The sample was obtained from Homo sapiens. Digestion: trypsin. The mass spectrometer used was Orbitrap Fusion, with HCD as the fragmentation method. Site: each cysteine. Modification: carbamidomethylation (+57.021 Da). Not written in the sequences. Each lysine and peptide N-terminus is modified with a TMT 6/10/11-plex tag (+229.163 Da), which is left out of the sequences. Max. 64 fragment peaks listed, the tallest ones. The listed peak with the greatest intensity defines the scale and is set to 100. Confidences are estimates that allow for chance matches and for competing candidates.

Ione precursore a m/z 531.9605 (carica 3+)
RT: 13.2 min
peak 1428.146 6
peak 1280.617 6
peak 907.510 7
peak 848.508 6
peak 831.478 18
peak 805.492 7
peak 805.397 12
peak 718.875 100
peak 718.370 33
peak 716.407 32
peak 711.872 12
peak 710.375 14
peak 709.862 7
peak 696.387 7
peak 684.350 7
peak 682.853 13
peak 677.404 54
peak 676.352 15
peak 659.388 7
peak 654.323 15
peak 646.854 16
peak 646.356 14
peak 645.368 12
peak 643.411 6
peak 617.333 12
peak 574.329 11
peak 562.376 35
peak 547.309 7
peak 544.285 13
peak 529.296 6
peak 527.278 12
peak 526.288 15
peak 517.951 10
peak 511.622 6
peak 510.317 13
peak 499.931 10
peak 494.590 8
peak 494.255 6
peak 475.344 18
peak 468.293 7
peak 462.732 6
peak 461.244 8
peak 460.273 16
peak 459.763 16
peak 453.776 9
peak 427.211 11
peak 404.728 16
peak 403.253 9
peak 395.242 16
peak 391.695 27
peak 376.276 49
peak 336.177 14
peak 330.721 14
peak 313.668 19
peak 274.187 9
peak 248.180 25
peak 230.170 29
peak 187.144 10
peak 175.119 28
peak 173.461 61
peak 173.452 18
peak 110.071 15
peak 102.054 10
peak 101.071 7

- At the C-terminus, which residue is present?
  Arginine, R.

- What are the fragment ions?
  whole tag at 230.17, y(1) at 175.12, b(7)^2 M+1 at 646.85, y(5)^2 at 459.76, b(2) at 460.27, y(4)^2 at 395.24, b(4) at 676.35, parent-NH3^3 at 526.29, b(7)^2 at 646.36, y(3)^2 at 330.72, b(8)^2 at 710.38, b(5) at 805.40, y(8)^2 at 617.33, immonium E at 102.05, b(3) at 547.31, immonium Q at 101.07, b(3)-H2O at 529.30, y(3)-NH3 at 643.41

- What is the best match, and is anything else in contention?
  1. MVSEEEKQR (almost certain)